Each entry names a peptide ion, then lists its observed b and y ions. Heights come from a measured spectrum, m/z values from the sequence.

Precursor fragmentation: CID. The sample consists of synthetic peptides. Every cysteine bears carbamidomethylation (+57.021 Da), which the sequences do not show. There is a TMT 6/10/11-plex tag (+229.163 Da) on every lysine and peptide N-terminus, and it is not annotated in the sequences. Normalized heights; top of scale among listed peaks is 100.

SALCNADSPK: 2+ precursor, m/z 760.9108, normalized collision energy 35
mz 317.202 intens 6 "b1"
mz 376.276 intens 33 "y1"
mz 388.239 intens 10 "b2"
mz 473.328 intens 24 "y2"
mz 501.323 intens 11 "b3"
mz 560.361 intens 72 "y3"
mz 661.354 intens 12 "b4"
mz 675.387 intens 6 "y4"
mz 746.425 intens 4 "y5"
mz 775.397 intens 8 "b5"
mz 846.434 intens 8 "b6"
mz 860.468 intens 7 "y6"
mz 961.461 intens 100 "b7"
mz 1020.498 intens 11 "y7"
mz 1048.493 intens 14 "b8"
mz 1133.582 intens 4 "y8"
mz 1145.546 intens 1 "b9"
mz 1204.619 intens 4 "y9"

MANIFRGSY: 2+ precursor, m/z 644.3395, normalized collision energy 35
mz 182.081 intens 2 "y1"
mz 269.113 intens 8 "y2"
mz 326.135 intens 4 "y3"
mz 361.211 intens 46 "b1"
mz 428.719 intens 1 "y7²⁺"
mz 432.248 intens 25 "b2"
mz 464.238 intens 1 "y8²⁺"
mz 482.236 intens 94 "y4"
mz 510.287 intens 23 "b7²⁺"
mz 546.291 intens 69 "b3"
mz 553.803 intens 70 "b8²⁺"
mz 629.304 intens 37 "y5"
mz 659.375 intens 100 "b4"
mz 742.388 intens 15 "y6"
mz 806.443 intens 68 "b5"
mz 856.431 intens 34 "y7"
mz 927.468 intens 81 "y8"

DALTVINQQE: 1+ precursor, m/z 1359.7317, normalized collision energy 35
mz 416.234 intens 11 "b2"
mz 529.318 intens 32 "b3"
mz 630.366 intens 58 "b4"
mz 729.434 intens 85 "b5"
mz 730.373 intens 5 "y6"
mz 831.421 intens 1 "y7"
mz 842.518 intens 100 "b6"
mz 944.505 intens 1 "y8"
mz 956.561 intens 49 "b7"
mz 1015.542 intens 3 "y9"
mz 1084.620 intens 61 "b8"
mz 1212.679 intens 54 "b9"